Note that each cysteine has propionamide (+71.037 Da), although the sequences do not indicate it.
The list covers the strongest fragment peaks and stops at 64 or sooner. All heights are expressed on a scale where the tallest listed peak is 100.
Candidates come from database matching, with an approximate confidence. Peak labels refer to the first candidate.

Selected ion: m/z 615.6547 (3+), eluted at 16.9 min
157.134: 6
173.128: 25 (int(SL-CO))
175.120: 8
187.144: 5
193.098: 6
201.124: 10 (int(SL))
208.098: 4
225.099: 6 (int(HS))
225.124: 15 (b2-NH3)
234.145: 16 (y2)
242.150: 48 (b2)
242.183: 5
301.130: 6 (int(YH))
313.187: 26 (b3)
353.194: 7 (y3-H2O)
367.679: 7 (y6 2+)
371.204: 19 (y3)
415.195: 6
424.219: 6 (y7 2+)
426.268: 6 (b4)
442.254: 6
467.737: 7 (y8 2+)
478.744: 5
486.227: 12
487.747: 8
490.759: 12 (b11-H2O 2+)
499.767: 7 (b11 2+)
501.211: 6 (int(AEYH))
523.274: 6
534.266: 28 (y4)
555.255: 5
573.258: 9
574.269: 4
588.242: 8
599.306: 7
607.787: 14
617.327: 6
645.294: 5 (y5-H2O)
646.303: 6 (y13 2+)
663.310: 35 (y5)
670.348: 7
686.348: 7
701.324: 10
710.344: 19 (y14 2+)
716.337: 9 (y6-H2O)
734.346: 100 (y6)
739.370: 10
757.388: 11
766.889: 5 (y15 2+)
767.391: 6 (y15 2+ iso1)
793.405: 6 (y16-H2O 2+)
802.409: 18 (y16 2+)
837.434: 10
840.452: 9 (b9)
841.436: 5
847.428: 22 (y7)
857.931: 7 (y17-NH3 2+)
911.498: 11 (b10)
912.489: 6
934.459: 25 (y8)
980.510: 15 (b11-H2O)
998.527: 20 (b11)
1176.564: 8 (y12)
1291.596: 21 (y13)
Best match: LQALKDGGGASLAEYHSK
Estimated confidence: 99%
Mods: none | Elemental formula: C80H129N23O27 | Calculated mass: 1843.9428 Da | Precursor mass error: -0.3 ppm | Matched intensity: 76% | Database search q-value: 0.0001

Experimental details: Digest: trypsin. Instrument = Orbitrap Exploris 240; fragmentation = HCD.